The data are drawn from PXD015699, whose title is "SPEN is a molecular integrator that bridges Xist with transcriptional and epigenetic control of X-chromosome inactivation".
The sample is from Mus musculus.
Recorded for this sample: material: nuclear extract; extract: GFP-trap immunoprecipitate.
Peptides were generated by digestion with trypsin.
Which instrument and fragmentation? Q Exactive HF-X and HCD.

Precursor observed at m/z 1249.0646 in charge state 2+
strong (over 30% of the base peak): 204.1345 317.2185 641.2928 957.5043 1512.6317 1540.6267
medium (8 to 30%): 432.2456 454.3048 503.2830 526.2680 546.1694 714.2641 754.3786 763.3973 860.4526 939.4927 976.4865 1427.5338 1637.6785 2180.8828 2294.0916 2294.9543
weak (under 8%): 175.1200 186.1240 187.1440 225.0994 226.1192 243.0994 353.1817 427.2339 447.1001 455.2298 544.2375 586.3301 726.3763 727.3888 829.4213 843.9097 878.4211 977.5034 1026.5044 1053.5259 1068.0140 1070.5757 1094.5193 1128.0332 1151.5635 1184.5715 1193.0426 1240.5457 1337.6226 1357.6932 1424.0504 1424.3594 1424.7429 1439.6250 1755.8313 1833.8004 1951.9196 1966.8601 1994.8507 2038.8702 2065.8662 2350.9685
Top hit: AECCVPVCPRPM(+15.99)CIPPPYADLGK plus a sodium ion in place of a proton (+21.982 Da), site not determined
Certainty: 0.40
Runners-up: none close
Fragment ions: y2-H2O = 186.12; y2 = 204.13; y3 = 317.22; y4 = 432.25; int. PPPY = 455.23; y5 = 503.28; int. PPPYA = 526.27; int. PPYAD = 544.24; int. PPPYAD = 641.29; b13^2 = 714.26; y7 = 763.40; y8 = 860.45; y16-H2O^2 = 878.42; y9-H2O = 939.49; y9 = 957.50; y18-H2O^2 = 976.49; y19-NH3^2 = 1026.50; y10 = 1070.58; precursor-NH3^2 = 1240.55; b13 = 1427.53; a14 = 1512.63; b14 = 1540.63; b15 = 1637.68; y16-H2O = 1755.83; a18 = 1966.86; b18 = 1994.85; b19 = 2065.87; b20 = 2180.88